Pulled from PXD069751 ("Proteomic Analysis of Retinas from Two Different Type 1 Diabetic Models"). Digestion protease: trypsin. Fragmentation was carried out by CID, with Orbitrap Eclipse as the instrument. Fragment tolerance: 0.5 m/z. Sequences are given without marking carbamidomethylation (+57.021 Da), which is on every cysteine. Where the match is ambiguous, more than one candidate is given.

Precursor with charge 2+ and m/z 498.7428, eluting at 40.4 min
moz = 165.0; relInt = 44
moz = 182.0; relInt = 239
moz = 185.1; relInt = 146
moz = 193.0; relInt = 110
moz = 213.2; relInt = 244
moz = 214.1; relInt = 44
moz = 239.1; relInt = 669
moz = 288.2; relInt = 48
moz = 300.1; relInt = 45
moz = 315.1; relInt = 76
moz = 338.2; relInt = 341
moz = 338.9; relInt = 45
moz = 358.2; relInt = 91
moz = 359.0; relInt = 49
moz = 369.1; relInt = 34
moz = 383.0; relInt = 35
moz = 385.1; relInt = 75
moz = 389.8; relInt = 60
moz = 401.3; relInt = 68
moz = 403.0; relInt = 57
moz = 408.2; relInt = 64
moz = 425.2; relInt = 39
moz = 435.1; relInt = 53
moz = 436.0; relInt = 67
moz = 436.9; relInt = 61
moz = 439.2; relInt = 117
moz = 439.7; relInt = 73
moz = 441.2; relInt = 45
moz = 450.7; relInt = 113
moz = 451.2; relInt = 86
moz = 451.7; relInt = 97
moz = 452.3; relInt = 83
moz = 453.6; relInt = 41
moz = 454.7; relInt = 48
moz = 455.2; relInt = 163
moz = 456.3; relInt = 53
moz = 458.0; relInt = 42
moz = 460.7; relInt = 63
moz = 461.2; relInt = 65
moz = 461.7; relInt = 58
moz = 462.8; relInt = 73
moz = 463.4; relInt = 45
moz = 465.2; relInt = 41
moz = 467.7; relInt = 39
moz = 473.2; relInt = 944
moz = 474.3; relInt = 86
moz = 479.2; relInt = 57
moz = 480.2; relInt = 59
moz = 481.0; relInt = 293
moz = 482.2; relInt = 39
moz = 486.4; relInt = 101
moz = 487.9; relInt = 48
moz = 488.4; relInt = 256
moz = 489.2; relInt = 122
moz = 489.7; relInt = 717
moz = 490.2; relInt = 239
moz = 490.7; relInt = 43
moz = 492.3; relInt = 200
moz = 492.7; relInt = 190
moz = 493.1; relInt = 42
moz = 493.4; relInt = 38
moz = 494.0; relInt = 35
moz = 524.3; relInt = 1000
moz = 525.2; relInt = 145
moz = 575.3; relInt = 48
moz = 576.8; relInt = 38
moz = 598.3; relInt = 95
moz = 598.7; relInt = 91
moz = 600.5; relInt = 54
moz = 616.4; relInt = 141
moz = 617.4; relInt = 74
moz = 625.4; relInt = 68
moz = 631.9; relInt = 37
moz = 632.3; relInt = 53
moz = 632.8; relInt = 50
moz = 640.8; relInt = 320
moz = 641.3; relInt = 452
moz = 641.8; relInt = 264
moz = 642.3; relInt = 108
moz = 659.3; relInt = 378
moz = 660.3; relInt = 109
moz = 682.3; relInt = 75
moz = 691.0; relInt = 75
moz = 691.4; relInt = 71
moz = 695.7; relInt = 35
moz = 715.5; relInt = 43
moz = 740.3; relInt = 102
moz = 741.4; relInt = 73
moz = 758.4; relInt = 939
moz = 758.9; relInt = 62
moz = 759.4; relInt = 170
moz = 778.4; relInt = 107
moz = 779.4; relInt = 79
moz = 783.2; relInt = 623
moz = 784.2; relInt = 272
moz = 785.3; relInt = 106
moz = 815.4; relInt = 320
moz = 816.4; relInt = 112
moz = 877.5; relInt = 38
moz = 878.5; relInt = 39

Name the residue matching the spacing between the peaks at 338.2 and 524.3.
The gap comes to 186.1. The residue that fits is tryptophan (W), residue mass 186.1.

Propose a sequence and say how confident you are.
VQSGTWVGY, 0.99

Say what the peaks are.
182.0 [y1]; 239.1 [y2]; 315.1 [b3]; 338.2 [y3]; 455.2 [b5-18]; 456.3 [b5-18 13C]; 473.2 [b5]; 474.3 [b5 13C]; 489.7 [precursor-18^2]; 524.3 [y4]; 525.2 [y4 13C]; 641.3 [b6-18]; 659.3 [b6]; 660.3 [b6 13C]; 682.3 [y6]; 740.3 [b7-18]; 758.4 [b7]; 815.4 [b8]; 816.4 [b8 13C]